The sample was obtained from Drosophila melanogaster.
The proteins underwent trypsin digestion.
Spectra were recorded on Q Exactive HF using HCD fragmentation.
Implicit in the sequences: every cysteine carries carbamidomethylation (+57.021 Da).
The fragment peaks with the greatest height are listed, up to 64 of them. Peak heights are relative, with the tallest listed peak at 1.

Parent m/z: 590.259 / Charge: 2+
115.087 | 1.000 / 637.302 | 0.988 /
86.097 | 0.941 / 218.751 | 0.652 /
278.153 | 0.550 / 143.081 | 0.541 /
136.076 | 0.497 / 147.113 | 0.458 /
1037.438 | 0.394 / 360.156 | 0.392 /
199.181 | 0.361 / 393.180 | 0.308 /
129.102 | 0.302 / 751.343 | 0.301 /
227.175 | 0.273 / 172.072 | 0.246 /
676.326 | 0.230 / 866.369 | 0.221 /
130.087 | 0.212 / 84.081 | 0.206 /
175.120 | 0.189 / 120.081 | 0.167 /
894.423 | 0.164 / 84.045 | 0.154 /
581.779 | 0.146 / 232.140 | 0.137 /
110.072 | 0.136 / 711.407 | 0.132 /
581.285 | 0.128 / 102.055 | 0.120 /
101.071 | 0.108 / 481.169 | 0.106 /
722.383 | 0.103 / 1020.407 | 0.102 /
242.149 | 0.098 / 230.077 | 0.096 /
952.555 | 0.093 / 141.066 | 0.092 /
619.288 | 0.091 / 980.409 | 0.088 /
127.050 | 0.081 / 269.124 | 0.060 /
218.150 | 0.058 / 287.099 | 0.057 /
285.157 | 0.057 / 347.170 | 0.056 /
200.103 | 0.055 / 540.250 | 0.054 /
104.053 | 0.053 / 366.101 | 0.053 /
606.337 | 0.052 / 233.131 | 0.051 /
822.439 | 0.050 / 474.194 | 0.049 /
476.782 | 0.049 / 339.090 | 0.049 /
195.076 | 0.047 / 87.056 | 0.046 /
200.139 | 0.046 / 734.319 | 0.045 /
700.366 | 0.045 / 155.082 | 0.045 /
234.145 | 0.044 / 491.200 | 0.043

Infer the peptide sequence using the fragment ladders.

At charge 2+, a precursor m/z of 590.259 gives a neutral mass of 1178.503 Da.

y ladder (C-terminus first), start = water + proton (19.018):
y1 147.113: +128.095 = K
y2 278.153: +131.040 = M
y3 393.180: +115.027 = D
y4 540.250: +147.070 = F
y5 637.302: +97.052 = P
y6 751.343: +114.041 = N
y7 866.369: +115.026 = D
y8 980.409: +114.040 = N
y9 1037.438: +57.029 = G
How far from the last y ion to MH+? 142.07 = perhaps A + A

Starting from a proton (1.007), the b series reads from the N-terminus:
b2 143.081: +142.074 = perhaps A + A
b3 200.103: +57.022 = G

What the steps support is <gap 142.074>GNDNPFDMK; they leave the rest open.

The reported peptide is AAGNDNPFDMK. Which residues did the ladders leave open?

- AA: calculated 142.074, observed 142.074
Calculated mass 1178.503 Da; observed 1178.503 Da.

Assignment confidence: 0.99
Fragment matches:
  115.09 a2
  637.30 y5
  278.15 y2
  143.08 b2
  147.11 y1
  1037.44 y9
  360.16 int(PFD)
  393.18 y3
  129.10 y1-H2O
  751.34 y6
  172.07 int(GN)
  866.37 y7
  130.09 y1-NH3
  84.08 immonium K-NH3
  120.08 immonium F
  1020.41 y9-NH3
  230.08 int(ND)
  619.29 y5-H2O
  980.41 y8
  287.10 int(GND)
  200.10 b3
  540.25 y4
  104.05 immonium M
  87.06 immonium N
  734.32 y6-NH3